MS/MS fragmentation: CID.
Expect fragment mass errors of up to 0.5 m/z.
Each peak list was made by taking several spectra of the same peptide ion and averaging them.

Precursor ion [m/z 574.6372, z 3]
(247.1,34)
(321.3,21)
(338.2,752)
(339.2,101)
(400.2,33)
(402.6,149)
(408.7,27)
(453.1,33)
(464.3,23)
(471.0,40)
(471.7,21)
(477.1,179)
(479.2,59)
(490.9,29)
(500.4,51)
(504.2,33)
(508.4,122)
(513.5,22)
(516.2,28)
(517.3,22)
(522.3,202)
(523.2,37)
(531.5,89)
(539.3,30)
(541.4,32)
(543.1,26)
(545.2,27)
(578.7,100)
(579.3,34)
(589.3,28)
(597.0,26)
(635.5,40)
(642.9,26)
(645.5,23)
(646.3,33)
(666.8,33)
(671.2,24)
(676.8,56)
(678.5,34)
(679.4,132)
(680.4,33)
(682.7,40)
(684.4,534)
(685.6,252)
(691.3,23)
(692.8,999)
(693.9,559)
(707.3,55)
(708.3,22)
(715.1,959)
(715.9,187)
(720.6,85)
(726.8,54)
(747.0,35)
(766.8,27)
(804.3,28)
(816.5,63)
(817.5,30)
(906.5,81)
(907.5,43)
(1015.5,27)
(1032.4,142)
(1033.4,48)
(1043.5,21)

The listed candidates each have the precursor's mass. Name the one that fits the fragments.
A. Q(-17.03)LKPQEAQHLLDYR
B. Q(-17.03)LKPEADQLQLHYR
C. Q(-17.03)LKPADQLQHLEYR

A, that is, Q(-17.03)LKPQEAQHLLDYR. b and y ions matched in the spectrum: 15 for A, 7 for B and 3 for C.

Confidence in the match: 99%
Peak assignments: [(338.2, "y2+"), (508.4, "y8++"), (522.3, "b9++"), (578.7, "b10++"), (635.5, "b11++"), (679.4, "y5+"), (680.4, "y5+ 13C"), (692.8, "b12++"), (707.3, "b6+"), (708.3, "b6+ 13C"), (816.5, "y6+"), (817.5, "y6+ 13C"), (906.5, "b8+"), (907.5, "b8+ 13C"), (1015.5, "y8+"), (1043.5, "b9+")]